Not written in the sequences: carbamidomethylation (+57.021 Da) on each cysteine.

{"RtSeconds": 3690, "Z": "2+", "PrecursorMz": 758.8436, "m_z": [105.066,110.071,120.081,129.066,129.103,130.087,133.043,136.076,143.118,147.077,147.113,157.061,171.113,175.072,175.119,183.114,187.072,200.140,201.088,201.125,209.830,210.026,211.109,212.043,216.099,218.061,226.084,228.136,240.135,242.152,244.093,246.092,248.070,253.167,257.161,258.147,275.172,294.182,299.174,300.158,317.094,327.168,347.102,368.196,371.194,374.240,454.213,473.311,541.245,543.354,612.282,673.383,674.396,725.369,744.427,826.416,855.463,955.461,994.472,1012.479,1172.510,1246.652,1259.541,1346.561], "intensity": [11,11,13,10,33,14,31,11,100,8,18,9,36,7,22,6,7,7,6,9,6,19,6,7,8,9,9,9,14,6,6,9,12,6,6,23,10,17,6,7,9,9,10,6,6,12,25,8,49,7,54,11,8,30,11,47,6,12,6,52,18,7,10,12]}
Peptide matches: {"GISSCGETLASCFK": "99%"}
Modifications: only the fixed ones | Chemical formula: C62H101N17O23S2 | Calculated mass: 1515.6698 Da | Mass error: +1.9 ppm | Matched intensity: 70% | Cleavages seen: 12 of 13 | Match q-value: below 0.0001 | From protein: Signal peptidase complex subunit 1 (BN1205_059130, B9Q321) | Location: 2-15 | Species: Toxoplasma gondii | Precursor neutral mass: 1515.673 Da | Stretches of unproven order: G1-I2
Assigned peaks: {"147.113": "y1 +K", "294.182": "y2 +F", "454.213": "y3 +C", "541.245": "y4 +S", "612.282": "y5 +A", "725.369": "y6 +L", "826.416": "y7 +T", "955.461": "y8 +E", "1012.479": "y9 +G", "1172.510": "y10 +C", "1259.541": "y11 +S", "171.113": "b2 +GI", "258.147": "b3 +S", "129.103": "y1-H2O", "130.087": "y1-NH3", "994.472": "y9-H2O", "240.135": "b3-H2O", "327.168": "b4-H2O", "143.118": "a2", "147.077": "int(SS-CO)", "157.061": "int(SS-H2O)", "175.072": "int(SS)", "183.114": "int(IS-H2O)", "187.072": "int(GE)", "201.125": "int(IS)", "218.061": "int(CG)", "248.070": "int(SC)", "347.102": "int(CGE)", "120.081": "imm. F", "133.043": "imm. C(cam)"}

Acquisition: Species of origin: Toxoplasma gondii RH. Recorded for this sample: strain: RH; material: tachyzoites (purified from human foreskin fibroblasts); treatment: biotin 160 µM; time: 18 h; medium: D10 medium on human foreskin fibroblasts; extract: streptavidin pull-down of biotinylated proteins, on-bead trypsin digest. Digestion enzyme: trypsin. MS instrument: Q Exactive.